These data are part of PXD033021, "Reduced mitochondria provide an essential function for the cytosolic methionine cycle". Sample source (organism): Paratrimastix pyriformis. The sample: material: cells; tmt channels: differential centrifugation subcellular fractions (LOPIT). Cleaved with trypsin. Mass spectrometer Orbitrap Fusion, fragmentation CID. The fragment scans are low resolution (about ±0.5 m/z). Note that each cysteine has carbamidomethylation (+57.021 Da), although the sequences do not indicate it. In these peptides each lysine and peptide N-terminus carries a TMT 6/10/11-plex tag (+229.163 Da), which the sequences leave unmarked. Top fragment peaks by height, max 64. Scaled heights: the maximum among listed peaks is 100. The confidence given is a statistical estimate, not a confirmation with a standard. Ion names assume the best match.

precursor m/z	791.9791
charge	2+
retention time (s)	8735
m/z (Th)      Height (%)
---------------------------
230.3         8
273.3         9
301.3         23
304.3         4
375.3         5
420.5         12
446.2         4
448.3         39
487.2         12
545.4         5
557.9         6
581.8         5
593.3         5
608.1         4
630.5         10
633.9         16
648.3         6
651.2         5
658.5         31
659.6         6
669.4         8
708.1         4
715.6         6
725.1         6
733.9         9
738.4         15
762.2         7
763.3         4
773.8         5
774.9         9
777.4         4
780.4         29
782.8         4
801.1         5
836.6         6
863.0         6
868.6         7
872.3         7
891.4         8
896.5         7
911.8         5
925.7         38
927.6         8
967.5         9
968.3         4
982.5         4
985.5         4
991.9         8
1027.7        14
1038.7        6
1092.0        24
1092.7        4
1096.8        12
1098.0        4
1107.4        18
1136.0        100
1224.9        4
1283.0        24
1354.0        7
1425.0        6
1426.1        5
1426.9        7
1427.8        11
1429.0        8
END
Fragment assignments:
mz,ion
487.2,y4
715.6,y6
925.7,y8
1038.7,y9
1136.0,y10
1283.0,y11
301.3,b1
448.3,b2
545.4,b3
658.5,b4
868.6,b6
967.5,b7
1096.8,b8
1224.9,b9
273.3,a1
420.5,a2
630.5,a4
659.6,b4+i
1098.0,b8+i
Hits:
1) AFPIPLVEQALR	near certain
Molecular formula: C72[13C]4H124N17[15N]O18
Calculated mass: 1581.9446 Da
Precursor mass error: -0.6 ppm
Share of listed intensity explained: 51%
Cleavages seen: 8 of 11
Order not fixed by the main ion series: P5-L6, A10-R12